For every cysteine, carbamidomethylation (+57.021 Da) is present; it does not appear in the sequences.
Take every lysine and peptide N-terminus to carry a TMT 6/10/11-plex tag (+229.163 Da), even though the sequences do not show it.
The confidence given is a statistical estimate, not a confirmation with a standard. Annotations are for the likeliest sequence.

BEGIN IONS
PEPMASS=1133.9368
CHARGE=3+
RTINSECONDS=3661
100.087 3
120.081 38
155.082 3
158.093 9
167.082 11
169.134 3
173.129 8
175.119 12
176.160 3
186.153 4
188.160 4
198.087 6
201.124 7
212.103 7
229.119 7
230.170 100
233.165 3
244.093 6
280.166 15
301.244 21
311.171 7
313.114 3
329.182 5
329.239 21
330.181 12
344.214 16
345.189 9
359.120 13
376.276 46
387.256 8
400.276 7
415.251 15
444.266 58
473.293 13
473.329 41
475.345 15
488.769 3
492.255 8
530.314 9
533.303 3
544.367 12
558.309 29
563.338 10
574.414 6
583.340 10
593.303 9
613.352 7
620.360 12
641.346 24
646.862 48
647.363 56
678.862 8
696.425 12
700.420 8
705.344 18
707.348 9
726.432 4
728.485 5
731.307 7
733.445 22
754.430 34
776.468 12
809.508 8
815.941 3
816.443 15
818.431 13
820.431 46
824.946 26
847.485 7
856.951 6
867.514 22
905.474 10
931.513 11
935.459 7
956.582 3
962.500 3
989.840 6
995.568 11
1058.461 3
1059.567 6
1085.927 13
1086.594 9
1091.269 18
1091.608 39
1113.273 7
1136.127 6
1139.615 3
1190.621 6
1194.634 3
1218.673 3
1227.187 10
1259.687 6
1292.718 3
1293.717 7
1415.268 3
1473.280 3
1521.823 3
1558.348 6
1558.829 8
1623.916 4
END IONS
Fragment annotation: 175.119 -> y1 +R, 678.862 -> y9(2+), 856.951 -> y12(2+) +QLD, 329.239 -> b1 +V, 444.266 -> b2 +D, 558.309 -> b3 +N, 705.344 -> b4 +M[+15.9949], 818.431 -> b5 +I, 931.513 -> b6 +I, 1059.567 -> b7 +Q, 1259.687 -> b9 +SI, 158.093 -> y1-NH3, 345.189 -> y3-CH4SO, 492.255 -> y4-CH4SO, 593.303 -> y5-CH4SO, 707.348 -> y6-CH4SO, 820.431 -> y7-CH4SO, 935.459 -> y8-CH4SO, 1292.718 -> y9-CH4SO, 646.862 -> y9-CH4SO(2+), 824.946 -> y12-CH4SO(2+), 641.346 -> b4-CH4SO, 754.430 -> b5-CH4SO, 867.514 -> b6-CH4SO, 995.568 -> b7-CH4SO, 1623.916 -> b13-CH4SO, 301.244 -> a1, 530.314 -> a3, 311.171 -> int(IQS-H2O), 329.182 -> int(IQS), 700.420 -> int(KDIN), 120.081 -> imm F, 230.170 -> cleaved tag, 647.363 -> y9-CH4SO(2+) M+1
Proposed sequence: VDNM[+15.9949]IIQSISLLDQLDKDINTFSM[+15.9949]R
Certainty: 90%
PTMs: oxidation on M4 and oxidation on M24
Formula: C141[13C]8H249N35[15N]2O48S2
Precursor error: +1.6 ppm
Explained intensity: 54%
Backbone bonds with an ion: 11 of 24
From protein: Nucleolar protein 56 (Nop56, Q9D6Z1)
Protein positions: 164-188
Organism: Mus musculus
Precursor neutral mass: 3398.789 Da
Order taken from the database: S8-I9, S10-D13, Q14-D16, K17-M24

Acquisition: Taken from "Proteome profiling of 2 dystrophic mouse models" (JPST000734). Organism of origin: Mus musculus. The protease here was trypsin. Instrument: Q Exactive (fragmentation by HCD).